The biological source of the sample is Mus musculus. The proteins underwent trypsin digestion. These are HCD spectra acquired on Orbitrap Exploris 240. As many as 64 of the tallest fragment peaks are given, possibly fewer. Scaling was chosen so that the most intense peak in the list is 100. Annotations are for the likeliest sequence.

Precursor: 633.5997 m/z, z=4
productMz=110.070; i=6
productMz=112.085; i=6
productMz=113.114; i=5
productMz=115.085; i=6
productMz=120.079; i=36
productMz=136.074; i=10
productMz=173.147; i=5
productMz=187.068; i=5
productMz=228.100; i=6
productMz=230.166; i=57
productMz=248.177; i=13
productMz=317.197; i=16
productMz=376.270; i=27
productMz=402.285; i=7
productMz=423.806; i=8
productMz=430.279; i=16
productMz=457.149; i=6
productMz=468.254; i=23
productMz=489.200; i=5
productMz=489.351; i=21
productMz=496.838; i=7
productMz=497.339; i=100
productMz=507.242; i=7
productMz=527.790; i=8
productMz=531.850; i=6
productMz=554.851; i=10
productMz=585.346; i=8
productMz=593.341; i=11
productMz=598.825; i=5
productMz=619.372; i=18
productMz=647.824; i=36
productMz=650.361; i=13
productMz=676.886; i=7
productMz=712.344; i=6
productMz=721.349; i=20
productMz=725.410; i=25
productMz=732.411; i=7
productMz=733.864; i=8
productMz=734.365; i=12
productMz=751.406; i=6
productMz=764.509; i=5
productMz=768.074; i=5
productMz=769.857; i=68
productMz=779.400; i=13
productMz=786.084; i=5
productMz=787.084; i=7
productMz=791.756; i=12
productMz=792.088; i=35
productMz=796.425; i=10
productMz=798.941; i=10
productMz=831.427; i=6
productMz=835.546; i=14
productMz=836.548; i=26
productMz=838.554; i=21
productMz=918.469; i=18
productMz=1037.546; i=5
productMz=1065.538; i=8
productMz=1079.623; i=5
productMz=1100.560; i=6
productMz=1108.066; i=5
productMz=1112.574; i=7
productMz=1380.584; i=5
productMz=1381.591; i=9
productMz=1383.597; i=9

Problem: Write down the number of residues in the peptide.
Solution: It contains 15 residues.

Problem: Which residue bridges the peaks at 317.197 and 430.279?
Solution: The gap comes to 113.082. The residue that fits is leucine or isoleucine (L/I), residue mass 113.084.

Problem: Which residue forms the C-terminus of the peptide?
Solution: The residue is lysine (K).

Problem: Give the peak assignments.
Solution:
y1 +K(tmt)	376.270
y2 +L	489.351
y3^2+ +K(tmt)	423.806
y4^2+ +F	497.339
y5^2+ +N(deam)	554.851
y6^2+ +E	619.372
y7^2+ +D	676.886
y8^2+ +P	725.410
y9^2+ +F	798.941
b1 +(tmt)-S	317.197
b2 +I	430.279
b3 +Y	593.341
b4 +G	650.361
b5 +E	779.400
b6^2+ +R	468.254
b9^2+ +FPD	647.824
b10^2+ +E	712.344
b11^2+ +N(deam)	769.857
b6-17	918.469
b7-17	1065.538
a2	402.285
a5	751.406
GE internal	187.068
PDEN(deam) internal	457.149
immonium R-17	112.085
immonium F	120.079
immonium Y	136.074
cleaved tag	230.166

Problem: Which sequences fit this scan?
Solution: (tmt)-SIYGERFPDEN(deam)FK(tmt)LK(tmt)
Match confidence: high
Alternative assignments: n/a